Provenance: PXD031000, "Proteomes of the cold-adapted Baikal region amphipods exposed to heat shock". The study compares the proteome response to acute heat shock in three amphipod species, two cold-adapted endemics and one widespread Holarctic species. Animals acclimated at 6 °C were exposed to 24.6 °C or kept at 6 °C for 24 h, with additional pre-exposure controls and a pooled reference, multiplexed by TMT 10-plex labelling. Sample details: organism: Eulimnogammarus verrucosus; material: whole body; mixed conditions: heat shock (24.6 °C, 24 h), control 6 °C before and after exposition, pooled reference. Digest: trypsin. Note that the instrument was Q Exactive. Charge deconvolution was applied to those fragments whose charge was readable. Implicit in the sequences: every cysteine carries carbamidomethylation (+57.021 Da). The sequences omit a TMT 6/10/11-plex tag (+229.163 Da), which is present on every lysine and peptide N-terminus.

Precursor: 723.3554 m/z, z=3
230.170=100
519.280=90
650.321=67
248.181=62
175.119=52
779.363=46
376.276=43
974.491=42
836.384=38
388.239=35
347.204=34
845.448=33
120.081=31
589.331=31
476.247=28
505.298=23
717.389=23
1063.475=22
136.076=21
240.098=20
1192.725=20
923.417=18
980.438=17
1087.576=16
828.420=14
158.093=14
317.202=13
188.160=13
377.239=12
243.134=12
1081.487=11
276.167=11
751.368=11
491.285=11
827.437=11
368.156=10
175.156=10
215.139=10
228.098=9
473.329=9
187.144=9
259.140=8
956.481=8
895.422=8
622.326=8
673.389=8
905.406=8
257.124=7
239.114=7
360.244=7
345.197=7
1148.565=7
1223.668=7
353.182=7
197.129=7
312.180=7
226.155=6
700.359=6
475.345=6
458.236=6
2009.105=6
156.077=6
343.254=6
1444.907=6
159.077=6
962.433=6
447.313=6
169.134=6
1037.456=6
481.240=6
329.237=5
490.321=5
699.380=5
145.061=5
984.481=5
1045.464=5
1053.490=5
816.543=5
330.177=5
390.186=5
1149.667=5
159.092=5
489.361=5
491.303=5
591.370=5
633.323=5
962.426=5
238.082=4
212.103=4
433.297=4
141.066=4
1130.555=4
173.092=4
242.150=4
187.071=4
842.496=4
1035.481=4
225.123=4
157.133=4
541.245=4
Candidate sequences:
  SAMMEGSGTLEQQLEATR, probability 99%
PTMs: only the fixed ones | Chemical formula: C85[13C]4H151N24[15N]O33S2 | Calculated mass: 2167.0452 Da | Mass error: -0.4 ppm | Share of listed intensity explained: 66% | Bonds covered: 17 of 17 | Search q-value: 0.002 | Measured neutral mass: 2167.044 Da | Stretches of unproven order: none
Ions assigned:
| m/z | ion |
|---|---|
| 141.066 | int(GT-H2O) |
| 145.061 | int(GS) |
| 158.093 | y1-NH3 |
| 159.077 | int(GT) |
| 173.092 | int(AT) |
| 175.119 | y1 |
| 187.071 | int(EG) |
| 187.144 | int(TL-CO) |
| 197.129 | int(TL-H2O) |
| 215.139 | int(TL) |
| 225.123 | int(LE-H2O) |
| 230.170 | cleaved tag |
| 242.150 | int(QL) |
| 243.134 | int(LE) |
| 257.124 | int(QQ) |
| 259.140 | y2-NH3 |
| 276.167 | y2 |
| 317.202 | b1 |
| 330.177 | y3-NH3 |
| 347.204 | y3 |
| 360.244 | a2 |
| 388.239 | b2 |
| 458.236 | y4-H2O |
| 476.247 | y4 |
| 491.285 | a3 |
| 519.280 | b3 |
| 589.331 | y5 |
| 622.326 | a4 |
| 650.321 | b4 |
| 699.380 | y6-H2O |
| 700.359 | y6-NH3 |
| 717.389 | y6 |
| 751.368 | a5 |
| 779.363 | b5 |
| 827.437 | y7-H2O |
| 828.420 | y7-NH3 |
| 836.384 | b6 |
| 845.448 | y7 |
| 895.422 | a7 |
| 905.406 | b7-H2O |
| 923.417 | b7 |
| 956.481 | y8-H2O |
| 962.426 | b8-H2O |
| 974.491 | y8 |
| 980.438 | b8 |
| 1053.490 | a9 |
| 1063.475 | b9-H2O |
| 1081.487 | b9 |
| 1087.576 | y9 |